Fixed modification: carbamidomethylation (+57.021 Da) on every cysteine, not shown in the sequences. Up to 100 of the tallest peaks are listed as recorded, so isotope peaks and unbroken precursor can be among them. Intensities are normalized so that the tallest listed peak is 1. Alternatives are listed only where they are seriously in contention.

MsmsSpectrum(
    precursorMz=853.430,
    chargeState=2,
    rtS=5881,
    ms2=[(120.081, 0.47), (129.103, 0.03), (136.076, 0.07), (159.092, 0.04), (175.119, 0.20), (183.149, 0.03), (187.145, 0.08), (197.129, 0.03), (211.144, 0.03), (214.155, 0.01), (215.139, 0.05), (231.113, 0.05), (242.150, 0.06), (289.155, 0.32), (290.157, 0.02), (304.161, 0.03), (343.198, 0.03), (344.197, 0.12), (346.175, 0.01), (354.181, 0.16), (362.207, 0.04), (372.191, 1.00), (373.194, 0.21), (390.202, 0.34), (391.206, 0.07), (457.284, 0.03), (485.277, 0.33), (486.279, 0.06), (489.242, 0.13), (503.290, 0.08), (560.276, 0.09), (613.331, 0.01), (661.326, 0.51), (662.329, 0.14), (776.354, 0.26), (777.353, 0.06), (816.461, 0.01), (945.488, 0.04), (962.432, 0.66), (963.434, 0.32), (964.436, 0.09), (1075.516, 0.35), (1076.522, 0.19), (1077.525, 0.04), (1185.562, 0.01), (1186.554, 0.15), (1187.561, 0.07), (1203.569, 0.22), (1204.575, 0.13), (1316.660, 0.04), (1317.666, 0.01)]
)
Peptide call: (+27.99)-IFTLQIWDTAGQER
Confidence: about even
Alternative assignments: (+27.99)-LFTLQIWDTAGQER (about even)
The sequence fits with Ile and with Leu.
Observed mass: 1704.845 Da
Peak annotations (best match): y1 at 175.119 | y2 at 304.161 | y4 at 489.242 | y5 at 560.276 | y6 at 661.326 | y7 at 776.354 | y8 at 962.432 | y9 at 1075.516 | y10 at 1203.569 | y11 at 1316.660 | b2 at 289.155 | b3 at 390.202 | b4 at 503.290 | y10-H2O at 1185.562 | y10-NH3 at 1186.554 | b3-H2O at 372.191 | b4-H2O at 485.277 | b5-H2O at 613.331 | a3 at 362.207 | int TL-CO at 187.145 | int TL-H2O at 197.129 | int LQ-CO at 214.155 | int TL at 215.139 | int LQ at 242.150 | int TLQ at 343.198 | imm. F at 120.081 | imm. W at 159.092 | b2 M+1 at 290.157 | b3-H2O M+1 at 373.194 | b3 M+1 at 391.206 | b4-H2O M+1 at 486.279 | y6 M+1 at 662.329 | y7 M+1 at 777.353 | y8 M+1 at 963.434 | y8 M+2 at 964.436 | y9 M+1 at 1076.522 | y9 M+2 at 1077.525 | y10-NH3 M+1 at 1187.561 | y10 M+1 at 1204.575 | y11 M+1 at 1317.666

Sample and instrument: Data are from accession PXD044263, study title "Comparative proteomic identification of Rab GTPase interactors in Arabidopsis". The specimen is from Arabidopsis thaliana. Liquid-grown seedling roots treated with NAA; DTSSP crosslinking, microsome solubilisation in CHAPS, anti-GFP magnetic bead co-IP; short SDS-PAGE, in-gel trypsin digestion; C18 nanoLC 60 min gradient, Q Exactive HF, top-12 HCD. Recorded for this sample: strain: Col-0; material: roots; treatment: naphthyl acetic acid; dose: 5 µM; time: 3 days after treatment (17 days growth); medium: 0.3x Murashige and Skoog, 1% sucrose, liquid; extract: anti-GFP co-immunoprecipitation of crosslinked microsomes. Protease: trypsin.